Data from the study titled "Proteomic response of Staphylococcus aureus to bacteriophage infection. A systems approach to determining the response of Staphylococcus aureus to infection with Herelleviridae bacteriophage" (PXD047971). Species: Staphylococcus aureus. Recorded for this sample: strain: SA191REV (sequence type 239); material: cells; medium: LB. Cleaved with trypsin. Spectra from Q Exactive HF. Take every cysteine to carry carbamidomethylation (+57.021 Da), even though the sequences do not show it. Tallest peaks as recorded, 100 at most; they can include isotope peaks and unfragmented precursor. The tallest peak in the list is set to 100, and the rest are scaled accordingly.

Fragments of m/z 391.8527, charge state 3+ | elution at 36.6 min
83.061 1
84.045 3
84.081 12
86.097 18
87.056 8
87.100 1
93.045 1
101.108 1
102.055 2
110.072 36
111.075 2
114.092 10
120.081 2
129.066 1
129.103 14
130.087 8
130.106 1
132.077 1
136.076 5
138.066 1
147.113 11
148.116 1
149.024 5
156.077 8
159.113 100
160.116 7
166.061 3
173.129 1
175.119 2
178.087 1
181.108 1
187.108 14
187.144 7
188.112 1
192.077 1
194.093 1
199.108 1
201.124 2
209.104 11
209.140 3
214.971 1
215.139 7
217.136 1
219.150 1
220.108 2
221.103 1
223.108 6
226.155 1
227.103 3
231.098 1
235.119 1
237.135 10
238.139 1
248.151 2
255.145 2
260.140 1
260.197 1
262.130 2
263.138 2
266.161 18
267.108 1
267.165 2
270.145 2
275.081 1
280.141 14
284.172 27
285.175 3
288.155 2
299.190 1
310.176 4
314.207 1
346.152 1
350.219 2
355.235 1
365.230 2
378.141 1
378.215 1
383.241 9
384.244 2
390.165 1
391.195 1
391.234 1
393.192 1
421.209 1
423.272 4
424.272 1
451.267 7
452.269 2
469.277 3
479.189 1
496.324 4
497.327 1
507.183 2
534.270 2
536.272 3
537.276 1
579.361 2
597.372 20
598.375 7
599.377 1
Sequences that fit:
#1 IEEEHPEYK	90%
Mods: none | Elemental formula: C52H76N12O19 | Calculated monoisotopic mass: 1172.5350 Da | Cleavages seen: 3 of 8 | Observed mass: 1172.536 Da
Interpreted peaks: immonium E-H2O = 84.045, immonium K-NH3 = 84.081, immonium L/I = 86.097, immonium L/I M+1 = 87.100, immonium K = 101.108, immonium E = 102.055, immonium H = 110.072, immonium H M+1 = 111.075, y1-H2O = 129.103, y1-NH3 = 130.087, y1-H2O M+1 = 130.106, immonium Y = 136.076, y1 = 147.113, y1 M+1 = 148.116, a2 = 215.139, y2 = 310.176, int PEY = 390.165, y3-H2O = 421.209, y4 = 536.272, y4 M+1 = 537.276